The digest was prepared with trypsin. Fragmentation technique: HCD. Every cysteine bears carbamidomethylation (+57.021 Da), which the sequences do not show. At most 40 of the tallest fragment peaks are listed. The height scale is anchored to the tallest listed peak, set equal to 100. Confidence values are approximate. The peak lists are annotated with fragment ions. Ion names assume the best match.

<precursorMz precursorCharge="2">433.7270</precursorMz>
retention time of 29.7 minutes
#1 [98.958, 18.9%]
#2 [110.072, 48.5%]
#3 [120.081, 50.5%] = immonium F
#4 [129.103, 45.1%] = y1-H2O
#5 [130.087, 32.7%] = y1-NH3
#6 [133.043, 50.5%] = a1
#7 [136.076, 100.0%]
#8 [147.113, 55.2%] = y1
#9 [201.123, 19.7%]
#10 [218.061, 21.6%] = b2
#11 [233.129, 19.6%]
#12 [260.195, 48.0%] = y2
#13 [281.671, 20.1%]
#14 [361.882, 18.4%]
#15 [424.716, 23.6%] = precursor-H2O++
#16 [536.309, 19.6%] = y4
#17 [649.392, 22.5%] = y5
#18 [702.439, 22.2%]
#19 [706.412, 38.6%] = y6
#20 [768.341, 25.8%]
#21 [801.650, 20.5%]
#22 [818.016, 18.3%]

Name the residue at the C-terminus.
K (lysine).

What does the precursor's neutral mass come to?
865.439 Da, calculated as (m/z − 1.00728) × 2.

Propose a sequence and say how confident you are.
1. CGLFEIK, probability 99%

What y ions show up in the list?
y1, y2, y4, y5 and y6.

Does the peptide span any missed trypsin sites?
No missed sites.